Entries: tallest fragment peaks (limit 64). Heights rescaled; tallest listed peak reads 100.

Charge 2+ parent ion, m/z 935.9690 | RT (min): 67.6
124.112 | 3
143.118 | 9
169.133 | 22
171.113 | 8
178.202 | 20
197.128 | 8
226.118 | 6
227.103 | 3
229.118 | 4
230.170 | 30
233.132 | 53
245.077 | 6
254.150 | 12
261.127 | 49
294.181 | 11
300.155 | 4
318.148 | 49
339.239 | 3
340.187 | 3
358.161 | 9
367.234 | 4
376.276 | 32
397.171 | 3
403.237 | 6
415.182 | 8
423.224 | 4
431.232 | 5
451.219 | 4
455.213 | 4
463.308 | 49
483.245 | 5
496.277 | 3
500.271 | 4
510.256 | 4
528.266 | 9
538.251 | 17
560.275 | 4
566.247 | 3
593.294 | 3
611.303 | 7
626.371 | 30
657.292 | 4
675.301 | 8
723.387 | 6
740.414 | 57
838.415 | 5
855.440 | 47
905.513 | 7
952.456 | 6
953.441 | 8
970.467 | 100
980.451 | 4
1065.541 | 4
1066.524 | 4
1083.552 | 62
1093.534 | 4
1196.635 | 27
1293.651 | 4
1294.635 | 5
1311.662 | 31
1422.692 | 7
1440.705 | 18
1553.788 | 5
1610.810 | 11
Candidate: M[Oxidation]IGLEDLIDDNYSK[TMT6plex] [99%]
PTMs: oxidation on M1 and a TMT 6/10/11-plex tag on K14; Monoisotopic mass: 1869.9233 Da; Precursor error: +0.1 ppm; Matched intensity: 85%; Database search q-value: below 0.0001; Protein match: FGGY carbohydrate kinase domain-containing protein (Fggy, A2AJL3); Residues: 210-223; Precursor neutral mass: 1869.923 Da
Fragment ions:
y_6: 970.47
y_7: 1083.55
y_4: 740.41
a_2: 233.13
b_2: 261.13
y_2: 463.31
b_3: 318.15
y_5: 855.44
y_1: 376.28
y_9: 1311.66
y_3: 626.37
intact tag: 230.17
y_8: 1196.64
y_10: 1440.71
b_3-CH4SO: 254.15
y_12: 1610.81
internal-IG-CO: 143.12
internal-LED: 358.16
internal-GLED: 415.18
y_6-NH3: 953.44
b_2-CH4SO: 197.13
b_6: 675.30
internal-IG: 171.11
y_10-H2O: 1422.69
b_6-CH4SO: 611.30
y_6-H2O: 952.46
internal-ED: 245.08
y_4-NH3: 723.39
a_4: 403.24
b_4: 431.23
y_11: 1553.79
y_5-NH3: 838.42
y_9-NH3: 1294.64
y_7-NH3: 1066.52
b_4-CH4SO: 367.23
internal-GLE: 300.16
internal-DL: 229.12
y_9-H2O: 1293.65
b_6-H2O: 657.29
y_7-H2O: 1065.54
b_5: 560.28
b_5-CH4SO: 496.28

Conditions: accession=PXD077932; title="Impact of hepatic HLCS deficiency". Species sampled: Mus musculus. Sample details: run type: fraction series; material: liver; genotype: Hlcs floxed; time: 24 h fasted; tmt mix: eGFP-injected control and iCre-injected Hlcs liver knockout; fraction: 20. Peptides were generated by digestion with trypsin. Fragmentation: HCD; instrument: Orbitrap Fusion Lumos.